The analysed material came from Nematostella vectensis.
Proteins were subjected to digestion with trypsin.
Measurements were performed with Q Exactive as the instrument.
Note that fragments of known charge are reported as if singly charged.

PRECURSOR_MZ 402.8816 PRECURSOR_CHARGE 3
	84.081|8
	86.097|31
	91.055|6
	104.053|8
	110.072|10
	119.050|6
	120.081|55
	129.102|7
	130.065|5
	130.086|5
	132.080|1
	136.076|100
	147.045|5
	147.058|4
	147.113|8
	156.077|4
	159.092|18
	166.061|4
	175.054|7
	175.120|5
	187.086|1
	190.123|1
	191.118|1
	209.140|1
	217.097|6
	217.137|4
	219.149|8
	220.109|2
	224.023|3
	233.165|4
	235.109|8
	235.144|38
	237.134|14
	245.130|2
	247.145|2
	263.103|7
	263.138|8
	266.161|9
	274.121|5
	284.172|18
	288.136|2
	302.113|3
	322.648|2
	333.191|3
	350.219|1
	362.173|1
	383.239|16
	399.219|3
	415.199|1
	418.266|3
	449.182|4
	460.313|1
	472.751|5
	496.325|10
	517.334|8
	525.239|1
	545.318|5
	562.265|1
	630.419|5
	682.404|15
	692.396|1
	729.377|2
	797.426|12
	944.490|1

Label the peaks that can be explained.
imm(K-NH3) 84.081, imm(L/I) 86.097, imm(H) 110.072, imm(F) 120.081, y1-H2O 129.102, y1-NH3 130.086, imm(Y) 136.076, y1 147.113, imm(W) 159.092, internal VH-CO 209.140, internal VF-CO 219.149, internal FD-CO 235.109, a2 235.144, internal VH 237.134, b2-H2O 245.130, internal VF 247.145, internal FD 263.103, b2 263.138, y2-H2O 266.161, internal DW-CO 274.121, y2 284.172, internal DW 302.113, y5-NH3++ 333.191, internal IVH 350.219, internal VFD 362.173, y3 383.239, y6++ 399.219, internal DWI 415.199, internal FDW 449.182, y7++ 472.751, y4 496.325, b4 525.239, internal FDWI 562.265, y5 682.404, y6 797.426, y7 944.490

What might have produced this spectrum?
- YVFDWIVHK (very strong, 99%)

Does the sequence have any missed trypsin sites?
Missed sites: 0.

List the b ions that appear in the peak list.
b2 and b4.

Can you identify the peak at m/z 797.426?
At m/z 797.426 the ion is y6, which denotes the last 6 residues (DWIVHK), charge 1+.